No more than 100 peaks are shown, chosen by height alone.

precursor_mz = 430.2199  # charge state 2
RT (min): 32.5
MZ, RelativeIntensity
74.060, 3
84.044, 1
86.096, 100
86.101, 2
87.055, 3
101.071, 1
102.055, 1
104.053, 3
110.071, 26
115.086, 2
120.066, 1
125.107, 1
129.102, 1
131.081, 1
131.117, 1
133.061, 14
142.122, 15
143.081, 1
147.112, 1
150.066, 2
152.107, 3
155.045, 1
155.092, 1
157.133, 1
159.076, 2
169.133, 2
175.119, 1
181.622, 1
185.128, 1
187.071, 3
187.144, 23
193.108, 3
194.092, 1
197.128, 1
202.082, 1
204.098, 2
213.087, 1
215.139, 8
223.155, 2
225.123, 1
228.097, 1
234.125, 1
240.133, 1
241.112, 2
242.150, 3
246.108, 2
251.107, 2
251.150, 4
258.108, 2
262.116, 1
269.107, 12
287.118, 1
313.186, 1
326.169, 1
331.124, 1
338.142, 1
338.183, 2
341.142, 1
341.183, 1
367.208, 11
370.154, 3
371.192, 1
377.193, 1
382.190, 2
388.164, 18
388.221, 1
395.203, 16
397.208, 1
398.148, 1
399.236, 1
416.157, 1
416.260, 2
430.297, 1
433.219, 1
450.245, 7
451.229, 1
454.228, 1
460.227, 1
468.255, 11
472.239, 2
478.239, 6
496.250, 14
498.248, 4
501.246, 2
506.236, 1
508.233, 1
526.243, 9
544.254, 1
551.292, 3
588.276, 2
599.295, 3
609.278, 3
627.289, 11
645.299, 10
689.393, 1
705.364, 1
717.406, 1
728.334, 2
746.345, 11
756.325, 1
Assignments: immonium L/I = 86.096 | immonium H = 110.071 | a2 = 187.144 | y3 = 388.164 | GSLH internal = 395.203 | HM internal = 269.107 | y6-H2O = 627.289 | y7 = 746.345 | y6 = 645.299 | b2 = 215.139 | LH internal = 251.150 | immonium T = 74.060 | y3-H2O = 370.154 | immonium M = 104.053 | HM-CO internal = 241.112 | y7-H2O = 728.334 | TGS internal = 246.108 | y5 = 588.276 | y2 = 251.107 | SLH internal = 338.183 | LHM internal = 382.190 | TG internal = 159.076 | LH-CO internal = 223.155 | y4 = 501.246 | b2-H2O = 197.128 | b4-H2O = 341.183 | TGS-H2O internal = 228.097 | y1-H2O = 102.055 | TG-CO internal = 131.081 | y1 = 120.066
Top hit: ITGSLHMT
Match confidence: secure
Modified residues: none
Theoretical neutral mass: 858.4269 Da
Error: -2.0 ppm
Share of listed intensity explained: 62%
Backbone bonds with an ion: 7 of 7
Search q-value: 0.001
Observed mass: 858.425 Da
Termini: one end was not made by the enzyme
Order not shown by the fragments: none

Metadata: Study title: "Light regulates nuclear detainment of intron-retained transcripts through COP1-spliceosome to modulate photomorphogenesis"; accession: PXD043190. Biological source: Arabidopsis thaliana. Sample details: genotype: DCS2 overexpression (YFP tag); treatment: immunoprecipitation bait DCS2 (YFP tag). The proteins had been digested by trypsin. Data were collected with HCD fragmentation on Orbitrap Fusion.